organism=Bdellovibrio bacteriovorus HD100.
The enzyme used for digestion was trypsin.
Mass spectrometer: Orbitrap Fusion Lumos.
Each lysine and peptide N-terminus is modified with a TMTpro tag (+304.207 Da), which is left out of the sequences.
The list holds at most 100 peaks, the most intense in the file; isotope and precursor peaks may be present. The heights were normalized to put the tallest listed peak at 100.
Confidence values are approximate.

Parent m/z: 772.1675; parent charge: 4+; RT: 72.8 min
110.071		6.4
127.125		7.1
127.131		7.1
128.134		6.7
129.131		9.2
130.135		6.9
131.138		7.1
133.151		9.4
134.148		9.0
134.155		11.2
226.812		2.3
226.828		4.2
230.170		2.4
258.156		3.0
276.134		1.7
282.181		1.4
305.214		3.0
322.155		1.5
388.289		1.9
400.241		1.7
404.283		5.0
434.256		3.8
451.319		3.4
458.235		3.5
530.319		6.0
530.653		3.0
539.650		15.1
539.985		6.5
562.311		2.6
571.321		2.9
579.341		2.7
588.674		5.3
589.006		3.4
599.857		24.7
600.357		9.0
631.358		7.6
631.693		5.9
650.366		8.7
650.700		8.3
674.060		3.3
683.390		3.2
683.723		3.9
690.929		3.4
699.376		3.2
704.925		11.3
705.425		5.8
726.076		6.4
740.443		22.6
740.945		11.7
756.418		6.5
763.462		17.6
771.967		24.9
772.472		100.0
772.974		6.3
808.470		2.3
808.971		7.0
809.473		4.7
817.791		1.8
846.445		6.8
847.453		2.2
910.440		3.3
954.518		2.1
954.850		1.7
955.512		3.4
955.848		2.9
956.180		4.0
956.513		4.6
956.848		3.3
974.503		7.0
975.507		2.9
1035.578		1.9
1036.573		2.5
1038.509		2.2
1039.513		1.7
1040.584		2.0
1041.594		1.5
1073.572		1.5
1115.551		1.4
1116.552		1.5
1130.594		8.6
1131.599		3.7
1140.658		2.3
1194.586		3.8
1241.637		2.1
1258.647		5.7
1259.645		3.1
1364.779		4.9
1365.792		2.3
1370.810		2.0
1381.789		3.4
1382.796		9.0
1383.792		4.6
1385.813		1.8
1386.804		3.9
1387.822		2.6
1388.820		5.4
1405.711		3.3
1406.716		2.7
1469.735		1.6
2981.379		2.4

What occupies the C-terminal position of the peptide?
R, that is, arginine.

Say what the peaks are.
110.071  imm. H
127.125  tag reporter
127.131  tag reporter
128.134  tag reporter
129.131  tag reporter
130.135  tag reporter
131.138  tag reporter
133.151  tag reporter
134.148  tag reporter
134.155  tag reporter
258.156  y2-CH4SO
276.134  internal-QF
282.181  internal-PIA
305.214  cleaved tag
322.155  y2
434.256  b1
458.235  y4-CH4SO
539.650  b9³⁺
539.985  b9³⁺ 13C
562.311  b2
571.321  y5-CH4SO
588.674  b10³⁺
589.006  b10³⁺ 13C
599.857  b5²⁺
600.357  b5²⁺ 13C
631.358  b11³⁺
631.693  b11³⁺ 13C
650.366  b12³⁺
650.700  b12³⁺ 13C
683.390  b13³⁺
683.723  b13³⁺ 13C
699.376  y6-CH4SO
704.925  b7²⁺
705.425  b7²⁺ 13C
726.076  b14³⁺
740.443  b8²⁺
740.945  b8²⁺ 13C
808.971  b9²⁺
809.473  b9²⁺ 13C
817.791  b16³⁺
846.445  y7-CH4SO
847.453  y7-CH4SO 13C
910.440  y7
974.503  y8-CH4SO
975.507  y8-CH4SO 13C
1038.509  y8
1039.513  y8 13C
1073.572  y9-CH4SO
1130.594  y10-CH4SO
1131.599  y10-CH4SO 13C
1194.586  y10
1258.647  y11-CH4SO
1259.645  y11-CH4SO 13C
1405.711  y12-CH4SO
1406.716  y12-CH4SO 13C

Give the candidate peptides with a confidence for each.
EQFGKPIAHFQGVQFQLAEM(ox)R (prob. 99%)

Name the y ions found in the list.
y2, y7, y8 and y10.